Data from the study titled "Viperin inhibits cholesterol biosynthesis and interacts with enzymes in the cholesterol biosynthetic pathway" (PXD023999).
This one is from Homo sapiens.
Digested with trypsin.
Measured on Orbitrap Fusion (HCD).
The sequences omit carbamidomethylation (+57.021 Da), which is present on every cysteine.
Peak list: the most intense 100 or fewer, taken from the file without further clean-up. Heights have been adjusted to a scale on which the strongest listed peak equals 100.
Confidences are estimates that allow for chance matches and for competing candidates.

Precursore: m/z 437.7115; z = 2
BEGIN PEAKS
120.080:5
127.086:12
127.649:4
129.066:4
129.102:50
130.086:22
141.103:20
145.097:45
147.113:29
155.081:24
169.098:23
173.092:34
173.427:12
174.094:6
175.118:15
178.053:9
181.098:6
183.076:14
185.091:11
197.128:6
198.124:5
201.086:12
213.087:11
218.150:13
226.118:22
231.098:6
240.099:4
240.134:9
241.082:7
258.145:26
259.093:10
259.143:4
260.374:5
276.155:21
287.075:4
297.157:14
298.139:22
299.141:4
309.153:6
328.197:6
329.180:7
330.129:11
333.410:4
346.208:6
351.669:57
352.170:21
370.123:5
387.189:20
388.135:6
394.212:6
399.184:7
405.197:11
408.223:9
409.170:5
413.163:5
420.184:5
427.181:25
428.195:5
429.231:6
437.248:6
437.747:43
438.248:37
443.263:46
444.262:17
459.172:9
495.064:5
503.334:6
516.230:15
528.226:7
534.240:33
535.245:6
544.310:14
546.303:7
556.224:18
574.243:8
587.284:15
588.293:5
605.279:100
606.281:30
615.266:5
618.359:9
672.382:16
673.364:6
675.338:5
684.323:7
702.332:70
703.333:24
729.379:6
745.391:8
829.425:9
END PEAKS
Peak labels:
y1 +K	147.113
y2 +E	276.155
y3 +E	405.197
y4 +E	534.240
y5 +A	605.279
y6 +P	702.332
y6++	351.669
b2 +AT	173.092
y1-H2O	129.102
y1-NH3	130.086
y2-H2O	258.145
y3-H2O	387.189
y4-H2O	516.230
y6-H2O	684.323
b2-H2O	155.081
a2	145.097
internal-PA-CO	141.103
internal-PA	169.098
internal-EE-CO	231.098
internal-EE-H2O	241.082
internal-EE	259.093
internal-PAE	298.139
internal-EEE-H2O	370.123
internal-EEE	388.135
internal-PAEE	427.181
internal-AEEE	459.172
internal-PAEEE	556.224
b2 M+1	174.094
internal-PAE M+1	299.141
y6++ M+1	352.170
y4 M+1	535.245
y5 M+1	606.281
y6 M+1	703.333
Peptide: ATPAEEEK
Est. probability: 99%
Other candidates: -
Mods: none
Chemical formula: C36H59N9O16
Calculated mass: 873.4080 Da
Mass error: +0.5 ppm
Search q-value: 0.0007
Protein's organism: Homo sapiens
Observed mass: 873.408 Da
Order not shown by the fragments: A1-T2
Likely also present: EAETPQAK (2+), giving b2 201.086, y2 218.150, b3 330.129, y3 346.208, y4 443.263, b5 528.226, y5 544.310